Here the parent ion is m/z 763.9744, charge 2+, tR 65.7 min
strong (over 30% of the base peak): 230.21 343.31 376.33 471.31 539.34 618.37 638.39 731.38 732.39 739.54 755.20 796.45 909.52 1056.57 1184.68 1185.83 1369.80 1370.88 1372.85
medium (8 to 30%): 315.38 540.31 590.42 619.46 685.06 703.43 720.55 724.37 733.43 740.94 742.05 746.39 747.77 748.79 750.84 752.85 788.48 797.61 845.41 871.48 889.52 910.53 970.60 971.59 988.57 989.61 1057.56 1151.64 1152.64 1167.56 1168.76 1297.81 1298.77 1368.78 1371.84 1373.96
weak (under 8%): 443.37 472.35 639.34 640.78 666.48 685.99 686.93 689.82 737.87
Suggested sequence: (tmt)-IQFLGTVYK(tmt)
Confidence: 0.99
Close rivals: none found
Error: +4.5 ppm
Matched intensity: 73%
Backbone bonds with an ion: 8 of 8
Protein: Propionyl-CoA carboxylase alpha chain, mitochondrial (PCCA, P05165)
Organism: Homo sapiens
Measured neutral mass: 1525.934 Da
Cleavage: one end was not made by the enzyme
Peak labels: y(1) +K(tmt) at 376.33, y(2) +Y at 539.34, y(3) +V at 638.39, y(4) +T at 739.54, y(5) +G at 796.45, y(6) +L at 909.52, y(7) +F at 1056.57, y(8) +Q at 1184.68, b(1) +(tmt)-I at 343.31, b(2) +Q at 471.31, b(3) +F at 618.37, b(4) +L at 731.38, b(5) +G at 788.48, b(6) +T at 889.52, b(7) +V at 988.57, b(8) +Y at 1151.64, y(8)-NH3 at 1167.56, b(6)-H2O at 871.48, b(7)-H2O at 970.60, a(1) at 315.38, a(2) at 443.37, a(3) at 590.42, a(4) at 703.43, parent-H2O++ at 755.20, b(2) iso1 at 472.35, y(2) iso1 at 540.31, b(3) iso1 at 619.46, y(3) iso1 at 639.34, b(4) iso1 at 732.39, y(5) iso1 at 797.61, y(6) iso1 at 910.53, b(7) iso1 at 989.61, y(7) iso1 at 1057.56, b(8) iso1 at 1152.64, y(8) iso1 at 1185.83

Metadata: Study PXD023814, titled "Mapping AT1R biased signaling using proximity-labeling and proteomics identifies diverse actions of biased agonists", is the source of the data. Species: Homo sapiens. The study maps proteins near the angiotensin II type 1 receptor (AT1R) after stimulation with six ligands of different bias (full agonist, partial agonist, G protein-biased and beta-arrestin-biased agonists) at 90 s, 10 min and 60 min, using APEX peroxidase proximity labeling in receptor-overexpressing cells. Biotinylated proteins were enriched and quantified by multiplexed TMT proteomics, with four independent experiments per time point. Experimental condition: material: cells (streptavidin-enriched proximity-labeled proteins); genotype: doxycycline-inducible AT1R-APEX overexpression; extract: biotin-streptavidin enrichment; method: TMT multiplexed labeling, Orbitrap. The sample was digested using trypsin. Peptide fragmentation: CID. Fragment m/z values are accurate only to about 0.5.